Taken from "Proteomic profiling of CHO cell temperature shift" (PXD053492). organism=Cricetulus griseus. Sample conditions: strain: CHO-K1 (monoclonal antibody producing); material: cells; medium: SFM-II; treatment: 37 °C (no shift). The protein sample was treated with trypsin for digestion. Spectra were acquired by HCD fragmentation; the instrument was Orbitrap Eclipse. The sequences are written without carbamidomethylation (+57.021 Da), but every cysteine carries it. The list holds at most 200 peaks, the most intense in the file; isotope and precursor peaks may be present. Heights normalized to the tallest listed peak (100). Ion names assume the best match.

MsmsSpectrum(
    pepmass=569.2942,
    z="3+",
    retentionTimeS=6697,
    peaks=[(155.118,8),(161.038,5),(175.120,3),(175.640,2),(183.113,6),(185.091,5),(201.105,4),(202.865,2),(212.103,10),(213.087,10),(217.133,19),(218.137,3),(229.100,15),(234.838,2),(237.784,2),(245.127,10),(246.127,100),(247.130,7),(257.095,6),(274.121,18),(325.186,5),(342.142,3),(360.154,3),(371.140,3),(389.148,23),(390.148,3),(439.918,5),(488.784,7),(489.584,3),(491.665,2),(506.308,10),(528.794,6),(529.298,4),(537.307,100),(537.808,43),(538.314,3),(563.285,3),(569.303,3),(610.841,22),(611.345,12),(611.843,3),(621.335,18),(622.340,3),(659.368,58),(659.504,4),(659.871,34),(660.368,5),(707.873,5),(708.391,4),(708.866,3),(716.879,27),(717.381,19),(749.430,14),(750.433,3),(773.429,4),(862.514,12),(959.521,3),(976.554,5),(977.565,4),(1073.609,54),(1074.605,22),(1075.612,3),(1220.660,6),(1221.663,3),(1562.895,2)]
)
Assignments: 175.120 (y1 +R), 506.308 (y4 +FLA), 621.335 (y5 +D), 749.430 (y6 +K), 862.514 (y7 +L), 976.554 (y8 +N), 488.784 (y8 2+), 1073.609 (y9 +P), 537.307 (y9 2+), 610.841 (y10 2+ +F), 659.368 (y11 2+ +P), 439.918 (y11 3+), 716.879 (y12 2+ +D), 773.429 (y13 2+ +L), 274.121 (b2 +CL), 389.148 (b3 +D), 959.521 (y8-NH3), 528.794 (y9-NH3 2+), 707.873 (y12-H2O 2+), 371.140 (b3-H2O), 246.127 (a2), 563.285 (precursor-H2O 3+), 185.091 (int. DP-CO), 212.103 (int. PN), 213.087 (int. DP), 217.133 (int. PF-CO), 245.127 (int. PF), 325.186 (int. PNL), 360.154 (int. DPF), 218.137 (int. PF-CO isotope), 247.130 (a2 isotope), 390.148 (b3 isotope), 529.298 (y9-NH3 2+ isotope), 537.808 (y9 2+ isotope), 538.314 (y9 2+ 2nd isotope), 611.345 (y10 2+ isotope), 611.843 (y10 2+ 2nd isotope), 622.340 (y5 isotope), 659.871 (y11 2+ isotope), 660.368 (y11 2+ 2nd isotope), 717.381 (y12 2+ isotope), 750.433 (y6 isotope), 977.565 (y8 isotope), 1074.605 (y9 isotope), 1075.612 (y9 2nd isotope)
Top candidate: CLDPFPNLKDFLAR
Conf.: secure
Modifications: only the fixed ones
Mass error: -2.9 ppm
Bond coverage: 11 of 13
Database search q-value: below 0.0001
Measured neutral mass: 1704.861 Da